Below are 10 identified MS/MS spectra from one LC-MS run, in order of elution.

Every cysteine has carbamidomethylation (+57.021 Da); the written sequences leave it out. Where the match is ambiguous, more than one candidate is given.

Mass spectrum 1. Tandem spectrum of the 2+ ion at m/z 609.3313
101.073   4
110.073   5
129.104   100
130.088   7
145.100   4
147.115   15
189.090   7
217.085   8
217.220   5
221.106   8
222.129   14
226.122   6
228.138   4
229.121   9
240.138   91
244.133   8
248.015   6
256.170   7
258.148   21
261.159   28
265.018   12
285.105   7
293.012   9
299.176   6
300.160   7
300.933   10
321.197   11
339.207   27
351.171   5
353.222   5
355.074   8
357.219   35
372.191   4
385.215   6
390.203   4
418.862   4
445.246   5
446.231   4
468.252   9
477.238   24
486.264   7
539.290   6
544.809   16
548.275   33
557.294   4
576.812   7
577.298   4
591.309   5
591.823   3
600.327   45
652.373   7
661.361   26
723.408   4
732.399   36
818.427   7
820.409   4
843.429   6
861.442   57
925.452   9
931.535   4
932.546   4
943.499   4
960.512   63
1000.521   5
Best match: EKVEALASENK [99%]
PTMs: none; Explained intensity: 78%
What each peak is: y1-H2O (129.104), y1-NH3 (130.088), y1 (147.115), int SE-CO (189.090), int SE (217.085), int VE (229.121), b2-H2O (240.138), y2-NH3 (244.133), int ALA (256.170), b2 (258.148), y2 (261.159), int VEA (300.160), b3-H2O (339.207), b3 (357.219), y3-H2O (372.191), int EALA (385.215), y3 (390.203), b4-H2O (468.252), y4 (477.238), b4 (486.264), b5-H2O (539.290), y10++ (544.809), y5 (548.275), parent-H2O++ (600.327), b6-H2O (652.373), y6 (661.361), b7-H2O (723.408), y7 (732.399), y8-H2O (843.429), y8 (861.442), y9 (960.512)

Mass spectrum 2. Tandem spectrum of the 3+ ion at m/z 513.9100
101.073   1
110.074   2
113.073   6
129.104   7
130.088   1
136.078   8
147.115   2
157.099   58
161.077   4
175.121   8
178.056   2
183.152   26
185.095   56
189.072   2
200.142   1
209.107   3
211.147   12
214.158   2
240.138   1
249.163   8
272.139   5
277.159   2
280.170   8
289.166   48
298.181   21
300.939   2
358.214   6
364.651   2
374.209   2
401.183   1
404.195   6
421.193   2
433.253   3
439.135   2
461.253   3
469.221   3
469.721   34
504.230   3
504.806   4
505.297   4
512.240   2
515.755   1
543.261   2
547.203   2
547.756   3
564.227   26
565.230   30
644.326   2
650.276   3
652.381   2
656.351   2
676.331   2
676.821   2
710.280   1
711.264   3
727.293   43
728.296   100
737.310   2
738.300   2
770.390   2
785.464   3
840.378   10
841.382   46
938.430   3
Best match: GMGSLAAM[Oxidation]ENGSKDR [90%]
PTMs: oxidation on M8; Explained intensity: 4%
What each peak is: a2 (161.077), y1 (175.121), b2 (189.072), y2-H2O (272.139), y9++ (512.240), y10-CH4SO++ (515.755), y10++ (547.756), y13-CH4SO++ (644.326), y13++ (676.331)
Probably mixed in: SPIYCDNR/2 at m/z 512.74, with b2 (185.095), y2 (289.166), b3 (298.181), y3 (404.195), y4 (564.227), y5 (727.293), y6 (840.378)

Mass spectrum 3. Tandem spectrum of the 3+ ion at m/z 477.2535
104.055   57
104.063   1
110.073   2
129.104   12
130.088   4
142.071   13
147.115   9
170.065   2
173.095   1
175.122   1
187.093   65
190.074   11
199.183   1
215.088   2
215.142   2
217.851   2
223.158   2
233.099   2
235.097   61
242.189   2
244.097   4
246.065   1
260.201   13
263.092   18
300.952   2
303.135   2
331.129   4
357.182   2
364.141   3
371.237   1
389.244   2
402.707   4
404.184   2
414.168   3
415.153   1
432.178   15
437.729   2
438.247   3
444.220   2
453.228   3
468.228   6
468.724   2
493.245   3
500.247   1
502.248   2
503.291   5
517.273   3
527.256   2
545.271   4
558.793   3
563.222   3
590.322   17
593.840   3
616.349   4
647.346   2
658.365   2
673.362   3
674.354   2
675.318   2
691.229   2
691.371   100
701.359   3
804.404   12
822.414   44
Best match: EALLEAKEENQR [90%]
PTMs: none; Explained intensity: 3%
What each peak is: a2 (173.095), y1 (175.122), y7++ (437.729), y8-H2O++ (493.245), y8++ (502.248), y9++ (558.793), y5 (675.318)
Probably mixed in: MMTSNEIK/2 at m/z 477.23, with y1 (147.115), y2 (260.201), b2 (263.092), b3 (364.141), y3 (389.244), y4 (503.291), y5 (590.322), y6 (691.371), y7 (822.414)

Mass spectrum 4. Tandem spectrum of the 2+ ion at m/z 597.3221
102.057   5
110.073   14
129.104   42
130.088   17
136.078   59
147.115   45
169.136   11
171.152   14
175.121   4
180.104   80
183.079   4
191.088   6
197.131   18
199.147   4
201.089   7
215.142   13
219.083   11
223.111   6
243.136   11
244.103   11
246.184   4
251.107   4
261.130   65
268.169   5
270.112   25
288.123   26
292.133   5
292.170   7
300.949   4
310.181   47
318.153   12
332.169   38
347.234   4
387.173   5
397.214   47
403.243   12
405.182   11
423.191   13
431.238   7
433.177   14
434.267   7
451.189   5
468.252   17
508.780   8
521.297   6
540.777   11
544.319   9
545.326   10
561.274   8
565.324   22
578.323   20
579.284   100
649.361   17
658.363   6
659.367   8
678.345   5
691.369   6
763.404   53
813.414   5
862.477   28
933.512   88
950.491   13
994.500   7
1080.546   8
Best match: IM[Oxidation]AVNAGSSSLK [99%]
PTMs: oxidation on M2; Explained intensity: 44%
What each peak is: y1-H2O (129.104), y1-NH3 (130.088), y1 (147.115), b2-CH4SO (197.131), b2 (261.130), b3-CH4SO (268.169), int M[Oxidation]AV (318.153), b3 (332.169), y3 (347.234), a4 (403.243), b4 (431.238), y4 (434.267), y11-CH4SO++ (508.780), y5 (521.297), y11++ (540.777), parent-CH4SO++ (565.324), y6 (578.323), y7 (649.361), y8 (763.404), y9 (862.477), y10 (933.512), y11 (1080.546)

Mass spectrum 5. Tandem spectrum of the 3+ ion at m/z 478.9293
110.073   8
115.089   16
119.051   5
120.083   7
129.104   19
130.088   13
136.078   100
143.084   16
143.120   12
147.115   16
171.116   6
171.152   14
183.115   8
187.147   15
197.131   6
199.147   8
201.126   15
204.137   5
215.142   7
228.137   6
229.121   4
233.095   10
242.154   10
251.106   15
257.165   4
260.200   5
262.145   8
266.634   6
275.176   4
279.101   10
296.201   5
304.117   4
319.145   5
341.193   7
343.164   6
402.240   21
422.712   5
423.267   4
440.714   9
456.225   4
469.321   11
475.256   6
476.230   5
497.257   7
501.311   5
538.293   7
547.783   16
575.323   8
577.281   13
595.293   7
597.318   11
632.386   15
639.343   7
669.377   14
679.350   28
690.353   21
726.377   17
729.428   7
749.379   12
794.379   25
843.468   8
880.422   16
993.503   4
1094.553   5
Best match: AAVVTIMGHVDHGK [99%]
PTMs: none; Explained intensity: 27%
What each peak is: H immonium (110.073), a2 (115.089), y1-H2O (129.104), y1-NH3 (130.088), b2 (143.084), y1 (147.115), y2 (204.137), b3 (242.154), y3 (341.193), y8++ (440.714), y4 (456.225), y9++ (497.257), y10++ (547.783), y11++ (597.318), y7 (749.379), y8 (880.422), y9 (993.503), y10 (1094.553)
Probably mixed in: EVHQTLSTDYIK/3 at m/z 478.59, with b2 (229.121), y2 (260.200), y3 (423.267), y4 (538.293), b5 (595.293), y5 (639.343), y6 (726.377)

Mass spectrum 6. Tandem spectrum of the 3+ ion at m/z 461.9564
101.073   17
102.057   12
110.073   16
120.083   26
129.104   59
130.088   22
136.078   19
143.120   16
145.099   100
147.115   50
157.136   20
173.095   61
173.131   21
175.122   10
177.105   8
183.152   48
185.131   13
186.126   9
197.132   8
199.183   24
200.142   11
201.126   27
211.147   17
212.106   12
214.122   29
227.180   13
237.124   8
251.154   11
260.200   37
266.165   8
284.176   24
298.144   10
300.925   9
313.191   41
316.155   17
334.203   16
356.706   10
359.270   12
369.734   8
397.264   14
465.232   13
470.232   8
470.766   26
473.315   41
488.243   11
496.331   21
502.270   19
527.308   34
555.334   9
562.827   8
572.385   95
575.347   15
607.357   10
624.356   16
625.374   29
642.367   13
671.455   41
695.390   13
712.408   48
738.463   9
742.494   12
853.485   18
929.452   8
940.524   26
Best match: AKINAGSAVVNVLK [99%]
PTMs: none; Explained intensity: 34%
What each peak is: y1-H2O (129.104), y1-NH3 (130.088), y1 (147.115), b2 (200.142), y2 (260.200), int VVN (313.191), y3 (359.270), y4 (473.315), b6 (555.334), b12++ (562.827), y5 (572.385), b7-H2O (624.356), b7 (642.367), y6 (671.455), b8-H2O (695.390), y7 (742.494)

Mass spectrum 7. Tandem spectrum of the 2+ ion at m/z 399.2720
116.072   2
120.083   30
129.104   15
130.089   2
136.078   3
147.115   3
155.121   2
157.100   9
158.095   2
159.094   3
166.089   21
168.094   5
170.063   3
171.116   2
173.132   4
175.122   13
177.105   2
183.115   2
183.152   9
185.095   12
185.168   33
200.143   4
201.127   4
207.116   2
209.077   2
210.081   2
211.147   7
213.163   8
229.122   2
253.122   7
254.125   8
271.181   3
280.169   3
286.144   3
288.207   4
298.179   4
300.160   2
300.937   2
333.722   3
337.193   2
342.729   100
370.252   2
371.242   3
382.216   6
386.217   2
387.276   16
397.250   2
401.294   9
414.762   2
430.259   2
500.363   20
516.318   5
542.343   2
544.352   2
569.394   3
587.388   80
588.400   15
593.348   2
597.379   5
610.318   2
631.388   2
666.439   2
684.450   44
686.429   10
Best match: IPSIVIR [98%]
PTMs: none; Explained intensity: 52%
What each peak is: int PS-CO (157.100), y1-NH3 (158.095), int SI-CO (173.132), y1 (175.122), int SI-H2O (183.115), a2 (183.152), int PS (185.095), int IV-CO (185.168), int SI (201.127), b2 (211.147), int IV (213.163), y2-NH3 (271.181), b3-H2O (280.169), y2 (288.207), b3 (298.179), y6-H2O++ (333.722), y6++ (342.729), y3-NH3 (370.252), y3 (387.276), int PSIV (397.250), y4 (500.363), y6-H2O (666.439), y6 (684.450)

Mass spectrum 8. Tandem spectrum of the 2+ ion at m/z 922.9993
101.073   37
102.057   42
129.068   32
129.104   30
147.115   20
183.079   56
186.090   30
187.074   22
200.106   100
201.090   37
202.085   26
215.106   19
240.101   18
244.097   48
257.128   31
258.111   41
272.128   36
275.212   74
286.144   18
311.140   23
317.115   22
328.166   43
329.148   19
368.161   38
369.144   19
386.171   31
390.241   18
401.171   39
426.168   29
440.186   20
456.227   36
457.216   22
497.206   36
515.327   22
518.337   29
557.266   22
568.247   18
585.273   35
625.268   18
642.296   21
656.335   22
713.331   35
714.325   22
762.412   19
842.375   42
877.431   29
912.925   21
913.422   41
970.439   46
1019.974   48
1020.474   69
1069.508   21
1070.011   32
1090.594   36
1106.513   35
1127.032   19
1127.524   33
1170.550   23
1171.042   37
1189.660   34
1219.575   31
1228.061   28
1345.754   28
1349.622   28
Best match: DGVEVGVVTTGTQSPTLGK [90%]
PTMs: none; Explained intensity: 18%
What each peak is: Q immonium (101.073), E immonium (102.057), y1-H2O (129.104), y1 (147.115), b3 (272.128), b4 (401.171), y5 (515.327), b6 (557.266), b7 (656.335), y11 (1090.594), y12 (1189.660), y14 (1345.754)

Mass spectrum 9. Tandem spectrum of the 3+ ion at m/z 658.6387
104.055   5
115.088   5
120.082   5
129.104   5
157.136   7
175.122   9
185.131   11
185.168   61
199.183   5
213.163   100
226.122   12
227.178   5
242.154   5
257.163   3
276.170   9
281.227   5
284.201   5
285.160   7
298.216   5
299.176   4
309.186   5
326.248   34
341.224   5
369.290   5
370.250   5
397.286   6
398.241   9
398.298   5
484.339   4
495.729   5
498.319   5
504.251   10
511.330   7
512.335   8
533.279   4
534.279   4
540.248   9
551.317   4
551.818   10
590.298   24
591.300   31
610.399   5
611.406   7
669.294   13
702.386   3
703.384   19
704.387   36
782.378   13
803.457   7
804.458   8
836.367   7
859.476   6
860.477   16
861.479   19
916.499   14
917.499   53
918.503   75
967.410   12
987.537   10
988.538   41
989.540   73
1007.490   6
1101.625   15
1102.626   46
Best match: KWQYDDMPQLESYDR [90%]
PTMs: none; Explained intensity: 9%
What each peak is: M immonium (104.055), y1 (175.122), y8++ (504.251), y4 (540.248), y5 (669.294), y6 (782.378), b6 (836.367), b7 (967.410), y8 (1007.490)

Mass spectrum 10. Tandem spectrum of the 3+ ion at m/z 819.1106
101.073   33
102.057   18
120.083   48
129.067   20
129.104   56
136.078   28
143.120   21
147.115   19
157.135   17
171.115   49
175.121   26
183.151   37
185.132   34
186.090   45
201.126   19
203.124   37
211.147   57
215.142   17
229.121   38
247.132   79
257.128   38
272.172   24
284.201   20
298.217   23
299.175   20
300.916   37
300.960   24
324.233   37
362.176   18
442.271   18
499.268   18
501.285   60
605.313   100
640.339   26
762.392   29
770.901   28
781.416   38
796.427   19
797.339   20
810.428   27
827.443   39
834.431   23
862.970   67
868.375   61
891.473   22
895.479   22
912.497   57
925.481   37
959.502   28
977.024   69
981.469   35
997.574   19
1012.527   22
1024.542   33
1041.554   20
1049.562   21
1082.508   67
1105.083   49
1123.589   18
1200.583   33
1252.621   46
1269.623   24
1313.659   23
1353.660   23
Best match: LPLDVHLMIVDPDRYIGDFAR [90%]
PTMs: none; Explained intensity: 20%
What each peak is: F immonium (120.083), Y immonium (136.078), y1 (175.121), a2 (183.151), b2 (211.147), b3 (324.233), y8++ (499.268), y10++ (605.313), y20+++ (781.416), y14++ (834.431), y16++ (959.502)
Probably mixed in: ALIANMVEGVSTGFTK/2 at m/z 819.44, with y1 (147.115), b2 (185.132), b3 (298.217), y6 (640.339), y8 (796.427), y9 (925.481), y10 (1024.542)

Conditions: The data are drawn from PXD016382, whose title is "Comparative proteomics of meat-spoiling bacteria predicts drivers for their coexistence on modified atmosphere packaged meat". Experimental condition: material: bacterial cells; medium: meat simulation medium; time: exponential growth phase. For digestion, trypsin was used. Which instrument and fragmentation? Q Exactive HF-X and HCD.